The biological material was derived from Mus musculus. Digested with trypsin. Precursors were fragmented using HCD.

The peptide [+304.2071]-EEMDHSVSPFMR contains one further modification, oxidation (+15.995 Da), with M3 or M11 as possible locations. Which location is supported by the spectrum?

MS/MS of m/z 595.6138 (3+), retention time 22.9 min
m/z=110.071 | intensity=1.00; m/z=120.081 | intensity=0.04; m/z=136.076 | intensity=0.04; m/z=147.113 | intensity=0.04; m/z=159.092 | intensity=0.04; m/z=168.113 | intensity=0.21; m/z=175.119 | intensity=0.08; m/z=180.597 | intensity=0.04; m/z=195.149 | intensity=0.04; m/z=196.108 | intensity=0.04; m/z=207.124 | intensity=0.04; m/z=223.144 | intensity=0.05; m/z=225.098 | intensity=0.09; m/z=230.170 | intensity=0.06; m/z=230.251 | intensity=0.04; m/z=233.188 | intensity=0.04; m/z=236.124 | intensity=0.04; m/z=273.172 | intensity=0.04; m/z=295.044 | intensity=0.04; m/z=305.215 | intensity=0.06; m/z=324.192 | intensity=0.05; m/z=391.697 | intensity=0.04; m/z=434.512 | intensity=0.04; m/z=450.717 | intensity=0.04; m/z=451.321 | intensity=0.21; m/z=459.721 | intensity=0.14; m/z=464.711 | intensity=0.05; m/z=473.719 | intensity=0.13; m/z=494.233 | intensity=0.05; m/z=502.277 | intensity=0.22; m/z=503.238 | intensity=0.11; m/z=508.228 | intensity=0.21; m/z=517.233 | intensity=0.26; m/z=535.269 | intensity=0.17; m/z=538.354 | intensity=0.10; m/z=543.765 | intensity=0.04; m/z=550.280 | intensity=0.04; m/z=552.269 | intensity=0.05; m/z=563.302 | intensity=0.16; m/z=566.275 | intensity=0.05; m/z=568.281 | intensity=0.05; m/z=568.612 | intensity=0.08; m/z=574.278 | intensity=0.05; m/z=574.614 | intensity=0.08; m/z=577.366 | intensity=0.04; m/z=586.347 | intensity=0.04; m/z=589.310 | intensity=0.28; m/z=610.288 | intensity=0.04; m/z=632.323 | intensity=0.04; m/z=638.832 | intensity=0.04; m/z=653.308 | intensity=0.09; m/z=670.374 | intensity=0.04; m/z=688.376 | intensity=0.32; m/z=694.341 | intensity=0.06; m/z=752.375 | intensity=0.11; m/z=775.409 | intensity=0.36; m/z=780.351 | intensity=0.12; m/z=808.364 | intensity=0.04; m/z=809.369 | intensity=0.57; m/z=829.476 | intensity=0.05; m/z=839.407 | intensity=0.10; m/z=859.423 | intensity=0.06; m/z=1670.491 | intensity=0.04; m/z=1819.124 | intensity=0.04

b5^2 at 473.719, b6^2 at 517.233 and b4 at 809.369 can be explained by M11 but not by M3. The site of modification is M11; the peptide is [+304.2071]-EEMDHSVSPFM[+15.9949]R.

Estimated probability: 0.99
Assignments: 175.119 = y1 | 566.275 = y4 | 653.308 = y5 | 752.375 = y6 | 839.407 = y7 | 563.302 = b2 | 694.341 = b3 | 809.369 = b4 | 473.719 = b5^2 | 517.233 = b6^2 | 610.288 = b8^2 | 502.277 = y4-CH4SO | 589.310 = y5-CH4SO | 688.376 = y6-CH4SO | 775.409 = y7-CH4SO | 464.711 = b5-H2O^2 | 508.228 = b6-H2O^2 | 574.278 = parent-CH4SO^3 | 225.098 = internal HS | 110.071 = imm H | 120.081 = imm F | 305.215 = intact tag | 574.614 = parent-CH4SO^3 13C